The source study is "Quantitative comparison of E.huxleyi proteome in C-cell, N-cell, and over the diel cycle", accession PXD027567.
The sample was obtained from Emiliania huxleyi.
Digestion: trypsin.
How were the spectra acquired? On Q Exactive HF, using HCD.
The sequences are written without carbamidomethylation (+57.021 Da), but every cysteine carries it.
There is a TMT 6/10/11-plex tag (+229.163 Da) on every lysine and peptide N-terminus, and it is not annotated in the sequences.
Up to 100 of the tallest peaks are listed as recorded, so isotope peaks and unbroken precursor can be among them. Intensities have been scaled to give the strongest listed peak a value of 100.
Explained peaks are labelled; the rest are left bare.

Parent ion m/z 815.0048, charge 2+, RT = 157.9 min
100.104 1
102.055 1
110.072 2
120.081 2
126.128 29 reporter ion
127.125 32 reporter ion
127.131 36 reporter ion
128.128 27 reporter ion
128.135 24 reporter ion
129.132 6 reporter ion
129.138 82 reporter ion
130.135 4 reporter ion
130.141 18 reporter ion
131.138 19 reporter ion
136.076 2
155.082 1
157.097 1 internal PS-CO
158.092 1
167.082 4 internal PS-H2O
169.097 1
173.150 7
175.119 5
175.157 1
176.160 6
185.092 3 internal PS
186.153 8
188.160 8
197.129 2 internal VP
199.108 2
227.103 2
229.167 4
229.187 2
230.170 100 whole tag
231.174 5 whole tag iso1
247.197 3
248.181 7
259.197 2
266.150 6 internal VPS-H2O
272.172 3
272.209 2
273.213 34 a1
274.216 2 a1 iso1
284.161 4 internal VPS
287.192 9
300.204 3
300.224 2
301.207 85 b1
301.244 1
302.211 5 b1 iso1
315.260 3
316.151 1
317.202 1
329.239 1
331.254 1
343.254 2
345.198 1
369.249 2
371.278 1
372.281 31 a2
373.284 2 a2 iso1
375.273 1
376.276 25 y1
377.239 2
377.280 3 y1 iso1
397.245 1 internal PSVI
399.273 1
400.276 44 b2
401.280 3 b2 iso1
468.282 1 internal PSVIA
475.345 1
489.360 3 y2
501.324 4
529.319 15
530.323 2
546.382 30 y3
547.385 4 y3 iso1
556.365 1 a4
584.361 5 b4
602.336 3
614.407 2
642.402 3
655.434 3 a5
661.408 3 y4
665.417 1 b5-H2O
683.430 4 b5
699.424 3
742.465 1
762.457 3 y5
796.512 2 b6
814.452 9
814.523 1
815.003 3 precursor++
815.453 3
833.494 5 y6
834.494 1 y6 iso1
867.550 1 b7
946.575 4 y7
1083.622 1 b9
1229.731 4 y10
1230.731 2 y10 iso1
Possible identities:
  AVPSVIATDGLK, probability 0.99
Mods: only the fixed ones
Formula: C68[13C]8H131N15[15N]2O21
Cleavages seen: 10 of 11
Cleavage: one end was not made by the enzyme
Stretches of unproven order: P3-S4